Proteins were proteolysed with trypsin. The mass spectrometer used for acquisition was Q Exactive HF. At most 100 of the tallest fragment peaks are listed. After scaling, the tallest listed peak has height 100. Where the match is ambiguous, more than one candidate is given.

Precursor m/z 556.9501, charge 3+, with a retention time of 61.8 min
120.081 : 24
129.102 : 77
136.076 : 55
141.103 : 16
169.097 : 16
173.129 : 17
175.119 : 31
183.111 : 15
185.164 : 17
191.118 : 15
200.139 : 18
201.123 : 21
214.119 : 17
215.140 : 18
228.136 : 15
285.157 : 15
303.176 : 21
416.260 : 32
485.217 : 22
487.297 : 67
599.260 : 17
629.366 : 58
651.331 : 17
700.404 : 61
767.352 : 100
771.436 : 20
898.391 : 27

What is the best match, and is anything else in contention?
  THLC[Carbamidomethyl]SPAMAAAAAIAGR 0.99

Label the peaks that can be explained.
y1 at 175.119, y3 at 303.176, y4 at 416.260, y5 at 487.297, y7 at 629.366, y8 at 700.404, y9 at 771.436, b5 at 599.260, b7 at 767.352, b8 at 898.391, b9++ at 485.217, PA-CO internal at 141.103, PA internal at 169.097, AAA internal at 214.119, AAAA internal at 285.157